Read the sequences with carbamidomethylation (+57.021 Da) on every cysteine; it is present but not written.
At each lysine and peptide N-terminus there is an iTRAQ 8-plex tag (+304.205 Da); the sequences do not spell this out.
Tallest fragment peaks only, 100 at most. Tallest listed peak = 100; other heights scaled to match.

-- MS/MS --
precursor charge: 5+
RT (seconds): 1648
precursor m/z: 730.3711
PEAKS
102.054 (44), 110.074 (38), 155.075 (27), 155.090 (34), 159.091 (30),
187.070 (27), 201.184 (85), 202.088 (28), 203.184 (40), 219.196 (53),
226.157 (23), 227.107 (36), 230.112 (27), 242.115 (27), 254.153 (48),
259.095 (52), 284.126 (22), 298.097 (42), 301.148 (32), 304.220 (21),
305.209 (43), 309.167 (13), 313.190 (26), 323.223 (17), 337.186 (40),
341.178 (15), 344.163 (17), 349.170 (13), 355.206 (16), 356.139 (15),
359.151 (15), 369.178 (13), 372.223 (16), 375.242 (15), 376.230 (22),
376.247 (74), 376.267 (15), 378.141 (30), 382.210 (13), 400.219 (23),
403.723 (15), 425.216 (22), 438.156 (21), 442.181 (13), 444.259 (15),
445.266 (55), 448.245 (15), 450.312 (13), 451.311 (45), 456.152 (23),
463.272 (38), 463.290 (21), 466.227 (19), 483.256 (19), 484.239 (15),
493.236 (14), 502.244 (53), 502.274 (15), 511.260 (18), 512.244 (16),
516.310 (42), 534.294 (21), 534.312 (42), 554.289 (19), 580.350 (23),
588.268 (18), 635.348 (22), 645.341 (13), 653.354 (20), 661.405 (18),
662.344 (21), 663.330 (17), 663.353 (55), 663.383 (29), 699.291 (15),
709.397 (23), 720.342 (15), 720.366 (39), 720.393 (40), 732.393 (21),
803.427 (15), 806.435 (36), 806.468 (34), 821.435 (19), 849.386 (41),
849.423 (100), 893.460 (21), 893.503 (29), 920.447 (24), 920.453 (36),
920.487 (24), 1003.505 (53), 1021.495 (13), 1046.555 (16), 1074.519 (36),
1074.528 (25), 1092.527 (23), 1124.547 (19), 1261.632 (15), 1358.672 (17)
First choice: ASAEGEATAVVSPGVTQAVVEEHCASPEEK
Certainty: secure
Modifications: only the fixed ones | Elemental formula: C140[13C]14H251N41[15N]2O56S | Share of listed intensity explained: 40% | Protein: Microtubule-associated protein 1B (Map1b, P15205) | Taxon: Rattus norvegicus | Precursor neutral mass: 3646.819 Da | Order taken from the database: V10-E22, C24-A25
Annotation: Imm-E = 102.054, Imm-H = 110.074, y1++ = 226.157, internal TQA = 301.148, whole tag = 305.209, internal VSPG = 341.178, y3++ = 355.206, internal PEE = 356.139, internal GEAT = 359.151, b1+ = 376.247, internal VTQA = 400.219, y4++ = 403.723, b2-H2O+ = 445.266, y1+ = 451.311, b2+ = 463.290, internal PGVTQ = 483.256, b3-H2O+ = 516.310, b3+ = 534.312, internal PGVTQA = 554.289, y2+ = 580.350, b4-H2O+ = 645.341, b4+ = 663.353, y3+ = 709.397, b5+ = 720.393, y4+ = 806.468, b6+ = 849.423, y5+ = 893.503, b7+ = 920.453, b8-H2O+ = 1003.505, b8+ = 1021.495, b9-H2O+ = 1074.528, b9+ = 1092.527, y7+ = 1124.547, y8+ = 1261.632

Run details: Sample organism: Rattus norvegicus. Experimental condition: strain: Sprague-Dawley; material: whole brain tissue; time: 24 h after surgery; mixed groups: cecal ligation and puncture sepsis and sham surgery. The proteins underwent trypsin digestion. Mass spectrometer used: TripleTOF 5600.